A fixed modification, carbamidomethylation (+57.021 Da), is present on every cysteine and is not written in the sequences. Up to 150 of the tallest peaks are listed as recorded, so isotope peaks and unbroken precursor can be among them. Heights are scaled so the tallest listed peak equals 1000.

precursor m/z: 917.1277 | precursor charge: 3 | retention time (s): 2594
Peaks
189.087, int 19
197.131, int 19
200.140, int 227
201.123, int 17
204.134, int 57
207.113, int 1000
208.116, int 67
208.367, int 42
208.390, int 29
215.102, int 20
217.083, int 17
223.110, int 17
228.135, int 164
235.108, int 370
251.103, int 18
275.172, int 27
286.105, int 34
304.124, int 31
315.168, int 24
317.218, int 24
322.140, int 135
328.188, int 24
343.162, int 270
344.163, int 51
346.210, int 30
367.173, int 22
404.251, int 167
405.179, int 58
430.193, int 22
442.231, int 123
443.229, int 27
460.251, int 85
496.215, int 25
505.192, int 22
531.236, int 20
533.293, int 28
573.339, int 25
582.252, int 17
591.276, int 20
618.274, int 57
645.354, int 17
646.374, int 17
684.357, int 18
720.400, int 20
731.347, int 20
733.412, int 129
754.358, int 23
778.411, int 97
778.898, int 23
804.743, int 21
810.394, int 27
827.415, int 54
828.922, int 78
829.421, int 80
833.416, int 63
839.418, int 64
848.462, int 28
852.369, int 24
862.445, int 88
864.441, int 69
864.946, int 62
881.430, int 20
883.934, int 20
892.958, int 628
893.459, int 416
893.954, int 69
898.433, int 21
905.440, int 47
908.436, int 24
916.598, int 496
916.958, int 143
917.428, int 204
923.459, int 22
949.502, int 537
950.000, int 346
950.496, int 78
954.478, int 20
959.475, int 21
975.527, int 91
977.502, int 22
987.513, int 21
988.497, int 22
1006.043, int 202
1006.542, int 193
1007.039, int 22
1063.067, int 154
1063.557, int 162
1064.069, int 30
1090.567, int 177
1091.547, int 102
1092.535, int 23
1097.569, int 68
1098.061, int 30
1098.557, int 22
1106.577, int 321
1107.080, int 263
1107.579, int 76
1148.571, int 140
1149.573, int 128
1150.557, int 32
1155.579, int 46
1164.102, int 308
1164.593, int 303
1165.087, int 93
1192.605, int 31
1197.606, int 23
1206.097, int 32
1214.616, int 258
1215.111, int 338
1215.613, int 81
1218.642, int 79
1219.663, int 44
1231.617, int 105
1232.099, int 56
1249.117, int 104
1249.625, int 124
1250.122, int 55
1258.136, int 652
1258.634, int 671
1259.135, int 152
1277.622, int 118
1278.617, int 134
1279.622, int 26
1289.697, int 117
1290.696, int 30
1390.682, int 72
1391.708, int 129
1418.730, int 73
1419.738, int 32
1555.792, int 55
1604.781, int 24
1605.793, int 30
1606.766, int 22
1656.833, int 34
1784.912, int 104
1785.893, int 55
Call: AYSTDSNLLGATHEAKDLESLESGIK (prob. 99%)
Elemental formula: C117H189N31O45
Matched intensity: 70%
Cleavages seen: 22 of 25
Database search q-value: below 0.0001
Residues the ladder does not order: A1-Y2, G24-K26
Peak annotations: 189.087 -> int ST, 200.140 -> int AK, 201.123 -> int SL, 207.113 -> a2, 208.116 -> a2+i, 217.083 -> int TD, 223.110 -> int YS-CO, 228.135 -> int NL, 235.108 -> b2, 251.103 -> int YS, 304.124 -> b3-H2O, 315.168 -> int SNL, 317.218 -> y3, 322.140 -> b3, 367.173 -> int GATH, 404.251 -> y4, 405.179 -> b4-H2O, 430.193 -> int DSNL, 533.293 -> y5, 645.354 -> y12^2, 646.374 -> y6, 733.412 -> y7, 778.411 -> y14^2, 828.922 -> y15^2, 829.421 -> y15^2+i, 852.369 -> b8, 862.445 -> y8, 864.441 -> y16^2, 864.946 -> y16^2+i, 883.934 -> y17-H2O^2, 892.958 -> y17^2, 893.459 -> y17^2+i, 893.954 -> y17^2+2i, 949.502 -> y18^2, 950.000 -> y18^2+i, 950.496 -> y18^2+2i, 975.527 -> y9, 1006.043 -> y19^2, 1006.542 -> y19^2+i, 1007.039 -> y19^2+2i, 1063.067 -> y20^2, 1090.567 -> y10, 1097.569 -> y21-H2O^2, 1106.577 -> y21^2, 1107.080 -> y21^2+i, 1107.579 -> y21^2+2i, 1155.579 -> y22-NH3^2, 1164.102 -> y22^2, 1206.097 -> y23-NH3^2, 1214.616 -> y23^2, 1215.111 -> y23^2+i, 1215.613 -> y23^2+2i, 1218.642 -> y11, 1249.117 -> y24-H2O^2, 1249.625 -> y24-H2O^2+i, 1250.122 -> y24-H2O^2+2i, 1258.136 -> y24^2, 1258.634 -> y24^2+i, 1259.135 -> y24^2+2i, 1289.697 -> y12, 1290.696 -> y12+i, 1418.730 -> y13, 1419.738 -> y13+i, 1555.792 -> y14, 1656.833 -> y15, 1784.912 -> y17

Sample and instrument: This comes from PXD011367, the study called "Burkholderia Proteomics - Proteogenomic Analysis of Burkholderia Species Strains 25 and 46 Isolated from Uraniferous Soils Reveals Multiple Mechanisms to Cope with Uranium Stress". Sample source (organism): Burkholderia sp. H5.7(2011). Recorded for this sample: strain: SRS-46; genome: SAMN08567954; material: cells; treatment: untreated (no uranium); dose: 0 µM uranium; time: 1 day; medium: 4 M medium with 0.04% yeast extract. Enzyme: trypsin. Run on Q Exactive.